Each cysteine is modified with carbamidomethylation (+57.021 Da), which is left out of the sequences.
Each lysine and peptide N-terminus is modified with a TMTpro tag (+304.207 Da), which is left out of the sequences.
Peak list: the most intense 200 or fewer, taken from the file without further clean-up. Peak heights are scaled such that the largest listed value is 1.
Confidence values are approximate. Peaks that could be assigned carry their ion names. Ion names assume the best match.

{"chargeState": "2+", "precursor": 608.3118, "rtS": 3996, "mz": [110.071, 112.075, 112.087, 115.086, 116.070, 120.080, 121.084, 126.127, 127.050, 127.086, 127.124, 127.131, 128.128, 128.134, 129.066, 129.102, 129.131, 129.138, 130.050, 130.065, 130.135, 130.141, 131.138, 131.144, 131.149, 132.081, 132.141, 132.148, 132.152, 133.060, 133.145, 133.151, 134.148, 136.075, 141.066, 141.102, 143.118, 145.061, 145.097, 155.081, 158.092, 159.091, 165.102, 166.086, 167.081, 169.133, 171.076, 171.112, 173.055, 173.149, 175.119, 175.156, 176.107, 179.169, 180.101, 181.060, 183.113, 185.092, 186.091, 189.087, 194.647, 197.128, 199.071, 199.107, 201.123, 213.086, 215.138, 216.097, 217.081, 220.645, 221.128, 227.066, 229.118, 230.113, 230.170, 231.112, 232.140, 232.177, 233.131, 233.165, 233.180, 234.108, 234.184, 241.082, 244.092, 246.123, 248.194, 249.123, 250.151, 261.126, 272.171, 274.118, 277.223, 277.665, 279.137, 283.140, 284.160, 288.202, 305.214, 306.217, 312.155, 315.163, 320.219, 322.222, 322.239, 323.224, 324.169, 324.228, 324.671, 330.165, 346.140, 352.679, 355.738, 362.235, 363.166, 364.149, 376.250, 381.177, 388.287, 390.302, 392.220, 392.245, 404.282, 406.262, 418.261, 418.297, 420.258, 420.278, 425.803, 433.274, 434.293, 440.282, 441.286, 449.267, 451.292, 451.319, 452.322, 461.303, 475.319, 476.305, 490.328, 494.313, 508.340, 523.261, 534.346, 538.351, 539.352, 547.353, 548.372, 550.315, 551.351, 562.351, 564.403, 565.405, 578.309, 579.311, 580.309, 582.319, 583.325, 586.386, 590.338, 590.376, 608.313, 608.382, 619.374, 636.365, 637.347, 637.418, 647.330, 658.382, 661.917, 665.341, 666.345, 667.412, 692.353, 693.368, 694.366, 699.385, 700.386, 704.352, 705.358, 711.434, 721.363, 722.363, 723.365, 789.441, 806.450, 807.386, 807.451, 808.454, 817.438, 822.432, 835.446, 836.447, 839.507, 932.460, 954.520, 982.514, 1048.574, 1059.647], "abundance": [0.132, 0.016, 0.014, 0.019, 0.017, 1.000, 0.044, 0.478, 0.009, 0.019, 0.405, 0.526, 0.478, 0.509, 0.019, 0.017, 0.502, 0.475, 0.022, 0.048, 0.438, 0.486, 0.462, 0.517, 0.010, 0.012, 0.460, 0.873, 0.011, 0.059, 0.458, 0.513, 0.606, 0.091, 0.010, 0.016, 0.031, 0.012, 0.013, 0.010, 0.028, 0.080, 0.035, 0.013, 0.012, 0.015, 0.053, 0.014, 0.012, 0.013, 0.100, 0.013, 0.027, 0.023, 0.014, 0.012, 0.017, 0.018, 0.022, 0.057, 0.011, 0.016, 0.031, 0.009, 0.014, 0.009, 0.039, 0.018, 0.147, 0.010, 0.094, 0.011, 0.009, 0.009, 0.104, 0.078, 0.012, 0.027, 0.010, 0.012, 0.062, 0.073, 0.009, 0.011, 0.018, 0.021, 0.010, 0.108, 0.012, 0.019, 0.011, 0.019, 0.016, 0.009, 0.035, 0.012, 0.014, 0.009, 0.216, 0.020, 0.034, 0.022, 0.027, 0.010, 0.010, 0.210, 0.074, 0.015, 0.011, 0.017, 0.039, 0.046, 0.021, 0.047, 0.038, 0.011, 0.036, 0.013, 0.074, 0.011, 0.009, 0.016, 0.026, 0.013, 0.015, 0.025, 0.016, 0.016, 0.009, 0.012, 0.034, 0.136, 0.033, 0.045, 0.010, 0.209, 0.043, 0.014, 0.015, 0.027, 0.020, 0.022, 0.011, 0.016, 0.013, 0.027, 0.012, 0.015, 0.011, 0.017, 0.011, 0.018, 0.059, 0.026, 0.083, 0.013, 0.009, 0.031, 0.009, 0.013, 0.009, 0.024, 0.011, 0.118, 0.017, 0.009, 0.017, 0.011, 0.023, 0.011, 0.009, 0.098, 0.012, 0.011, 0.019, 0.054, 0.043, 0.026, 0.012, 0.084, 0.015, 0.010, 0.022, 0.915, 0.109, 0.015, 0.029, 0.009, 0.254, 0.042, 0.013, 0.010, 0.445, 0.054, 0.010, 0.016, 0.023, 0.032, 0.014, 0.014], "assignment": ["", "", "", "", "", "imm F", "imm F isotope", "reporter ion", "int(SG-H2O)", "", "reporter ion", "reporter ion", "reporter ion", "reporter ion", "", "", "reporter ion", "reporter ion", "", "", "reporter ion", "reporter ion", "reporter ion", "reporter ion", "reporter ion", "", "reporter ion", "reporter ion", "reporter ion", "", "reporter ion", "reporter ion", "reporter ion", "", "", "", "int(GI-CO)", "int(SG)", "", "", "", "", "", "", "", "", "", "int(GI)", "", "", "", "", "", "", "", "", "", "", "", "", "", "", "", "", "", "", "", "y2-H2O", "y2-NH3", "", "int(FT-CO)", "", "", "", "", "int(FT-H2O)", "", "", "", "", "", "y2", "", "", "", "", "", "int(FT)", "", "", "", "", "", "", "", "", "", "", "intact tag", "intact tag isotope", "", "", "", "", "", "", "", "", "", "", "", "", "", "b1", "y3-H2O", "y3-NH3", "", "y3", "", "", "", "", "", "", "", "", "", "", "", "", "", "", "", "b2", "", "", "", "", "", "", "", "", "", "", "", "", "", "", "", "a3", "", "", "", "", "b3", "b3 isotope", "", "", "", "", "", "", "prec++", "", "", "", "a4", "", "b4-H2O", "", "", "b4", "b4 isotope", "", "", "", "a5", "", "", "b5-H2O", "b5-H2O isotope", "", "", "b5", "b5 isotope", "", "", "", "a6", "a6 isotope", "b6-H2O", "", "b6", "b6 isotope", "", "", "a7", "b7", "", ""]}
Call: GSESGIFTN (99%)
Modifications: only the fixed ones
Chemical formula: C46[13C]7H83N11[15N]2O19
Calculated monoisotopic mass: 1214.6104 Da
Precursor error: -1.1 ppm
Intensity explained: 76%
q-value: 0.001
From protein: Fibrinogen alpha chain (FGA, P02671)
Protein positions: 548-556
Protein's organism: Homo sapiens
Observed mass: 1214.609 Da

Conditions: Taxonomy: Homo sapiens. Protein cleavage by trypsin. Fragmentation was carried out by HCD, with Orbitrap Exploris 480 as the instrument.